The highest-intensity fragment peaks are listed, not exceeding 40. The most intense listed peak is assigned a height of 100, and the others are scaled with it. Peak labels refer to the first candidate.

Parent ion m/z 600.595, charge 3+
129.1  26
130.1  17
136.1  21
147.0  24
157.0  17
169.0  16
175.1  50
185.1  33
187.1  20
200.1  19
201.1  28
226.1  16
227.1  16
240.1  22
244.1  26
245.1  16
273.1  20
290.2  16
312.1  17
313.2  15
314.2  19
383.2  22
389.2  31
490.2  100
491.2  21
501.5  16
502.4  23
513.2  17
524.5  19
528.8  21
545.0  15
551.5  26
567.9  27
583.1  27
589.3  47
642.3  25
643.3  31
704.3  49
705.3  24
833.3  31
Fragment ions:
157.0  y1-H2O or a2
175.1  y1
185.1  b2
273.1  y2-NH3
290.2  y2
389.2  y3
490.2  y4
491.2  y4 isotope
513.2  b5
567.9  p-H3PO4 3+
589.3  y5
704.3  y6
705.3  y6 isotope
833.3  y7
Proposed peptide: LAAQESS(ph)EAEDVTVDR
Estimated confidence: likely
Could also be: LAAQES(ph)SEAEDVTVDR (long shot)
The peaks do not settle the modification site.
Source protein: WASH complex subunit 2 (Washc2, Q6PGL7); Species: Mus musculus; Observed mass: 1798.763 Da

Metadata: Sampled organism(s): Mus musculus. The sample: material: endothelial cells; extract: phosphopeptide enrichment, TiO2. The mass spectrometer used for acquisition was Orbitrap Fusion Lumos. Fragments were measured at unit resolution, so match them within 0.5 m/z.